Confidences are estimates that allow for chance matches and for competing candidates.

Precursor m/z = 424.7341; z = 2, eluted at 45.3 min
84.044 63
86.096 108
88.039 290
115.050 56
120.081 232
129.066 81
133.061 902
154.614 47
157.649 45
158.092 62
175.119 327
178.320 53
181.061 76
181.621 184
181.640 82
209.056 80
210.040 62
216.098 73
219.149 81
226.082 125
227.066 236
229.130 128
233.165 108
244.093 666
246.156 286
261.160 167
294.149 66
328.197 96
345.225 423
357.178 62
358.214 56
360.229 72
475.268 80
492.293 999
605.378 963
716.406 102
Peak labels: 175.119 -> y(1), 246.156 -> y(2), 345.225 -> y(3), 492.293 -> y(4), 605.378 -> y(5), 244.093 -> b(2), 357.178 -> b(3), 158.092 -> y(1)-NH3, 229.130 -> y(2)-NH3, 328.197 -> y(3)-NH3, 475.268 -> y(4)-NH3, 716.406 -> y(6)-NH3, 226.082 -> b(2)-H2O, 227.066 -> b(2)-NH3, 88.039 -> a(1), 216.098 -> a(2), 233.165 -> internal-LF-CO, 261.160 -> internal-LF, 360.229 -> internal-LFV, 84.044 -> Imm-Q-NH3, 86.096 -> Imm-L/I, 120.081 -> Imm-F
Interpretation: DQLFVAR
Match probability: 0.99
PTMs: none | Calculated mass: 847.4552 Da | Intensity explained: 75% | Backbone bonds with an ion: 5 of 6 | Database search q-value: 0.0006 | Measured neutral mass: 847.454 Da | Order taken from the database: D1-Q2

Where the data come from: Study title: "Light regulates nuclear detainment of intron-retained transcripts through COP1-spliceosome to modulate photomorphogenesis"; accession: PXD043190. Taxon: Arabidopsis thaliana. Sample details: genotype: DCS1 overexpression (YFP tag); treatment: immunoprecipitation bait DCS1 (YFP tag). Protein cleavage by trypsin. Instrument used: Orbitrap Fusion. Fragmentation used: HCD.